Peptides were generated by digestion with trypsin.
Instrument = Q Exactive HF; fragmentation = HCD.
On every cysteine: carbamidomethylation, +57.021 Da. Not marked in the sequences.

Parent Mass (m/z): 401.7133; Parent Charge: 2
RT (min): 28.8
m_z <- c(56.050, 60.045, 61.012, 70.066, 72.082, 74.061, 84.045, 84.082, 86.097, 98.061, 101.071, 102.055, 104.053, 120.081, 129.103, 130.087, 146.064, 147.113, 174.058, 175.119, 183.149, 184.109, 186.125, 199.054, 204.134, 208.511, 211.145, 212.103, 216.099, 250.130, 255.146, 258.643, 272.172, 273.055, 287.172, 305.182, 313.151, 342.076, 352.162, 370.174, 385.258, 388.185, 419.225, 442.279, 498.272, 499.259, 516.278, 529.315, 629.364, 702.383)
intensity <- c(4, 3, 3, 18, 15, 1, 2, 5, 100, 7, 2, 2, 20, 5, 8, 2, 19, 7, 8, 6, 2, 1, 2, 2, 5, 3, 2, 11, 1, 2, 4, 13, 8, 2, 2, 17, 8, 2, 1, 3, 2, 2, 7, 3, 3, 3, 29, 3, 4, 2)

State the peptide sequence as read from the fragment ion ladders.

From precursor m/z 401.7133 and charge 2+, the neutral mass comes to 801.412 Da.

y series, read from the C-terminus, beginning at water plus a proton (19.018):
y1 147.113: +128.095 = K
y2 204.134: +57.021 = G
y3 305.182: +101.048 = T
y4 419.225: +114.043 = N
y5 516.278: +97.053 = P
y6 629.364: +113.086 = L/I
From: last y ion; to: whole peptide (MH+); difference: 173.06 = M with the terminal +42.01

The spectrum matches (ac)-MLPNTGK, whose calculated mass is 801.405 Da. The steps do not tell L from I, so the letters chosen there are not shown by the ladders.

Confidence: high, 99%
Ion assignments: 147.113 -> y1, 204.134 -> y2, 305.182 -> y3, 419.225 -> y4, 516.278 -> y5, 258.643 -> y5(2+), 629.364 -> y6, 174.058 -> b1, 129.103 -> y1-H2O, 130.087 -> y1-NH3, 186.125 -> y2-H2O, 287.172 -> y3-H2O, 498.272 -> y5-H2O, 250.130 -> y5-NH3(2+), 146.064 -> a1, 183.149 -> internal LP-CO, 184.109 -> internal PN-CO, 211.145 -> internal LP, 212.103 -> internal PN, 216.099 -> internal NT, 313.151 -> internal PNT, 370.174 -> internal PNTG, 70.066 -> imm. P, 74.061 -> imm. T, 84.082 -> imm. K-NH3, 86.097 -> imm. L/I, 104.053 -> imm. M